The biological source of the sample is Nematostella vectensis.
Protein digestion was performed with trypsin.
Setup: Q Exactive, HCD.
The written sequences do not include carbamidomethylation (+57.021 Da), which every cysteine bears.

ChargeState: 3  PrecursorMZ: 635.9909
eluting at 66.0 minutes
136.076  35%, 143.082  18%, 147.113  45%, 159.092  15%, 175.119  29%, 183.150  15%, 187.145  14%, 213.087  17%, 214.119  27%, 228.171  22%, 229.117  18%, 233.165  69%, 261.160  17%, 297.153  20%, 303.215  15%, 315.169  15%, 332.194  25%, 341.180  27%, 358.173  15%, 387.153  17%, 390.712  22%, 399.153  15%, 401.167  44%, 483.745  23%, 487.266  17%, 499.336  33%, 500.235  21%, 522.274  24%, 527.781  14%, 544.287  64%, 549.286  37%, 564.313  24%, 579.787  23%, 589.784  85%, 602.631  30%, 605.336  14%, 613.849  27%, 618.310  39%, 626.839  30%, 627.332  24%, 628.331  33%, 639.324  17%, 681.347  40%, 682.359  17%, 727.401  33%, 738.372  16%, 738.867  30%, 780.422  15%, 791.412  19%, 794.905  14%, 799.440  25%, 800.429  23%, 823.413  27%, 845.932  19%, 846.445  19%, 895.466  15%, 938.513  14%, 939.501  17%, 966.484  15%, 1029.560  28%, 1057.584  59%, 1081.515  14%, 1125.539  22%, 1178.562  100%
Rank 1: FLGAAGNAM(ox)PTSCIPVKR (90%)
PTMs: oxidation on M9
Elemental formula: C82H136N24O24S2
Theoretical neutral mass: 1904.9601 Da
Error: -4.8 ppm
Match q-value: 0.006
Protein's organism: Nematostella vectensis
Measured neutral mass: 1904.951 Da
Stretches of unproven order: F1-L2, A4-M9, P10-I14, P15-V16
Fragment matches: y1 = 175.119; a2 = 233.165; b2 = 261.160; y2 = 303.215; y4 = 499.336; y16-64^2 = 791.412; y15^2 = 794.905; y16^2 = 823.413; y9 = 1057.584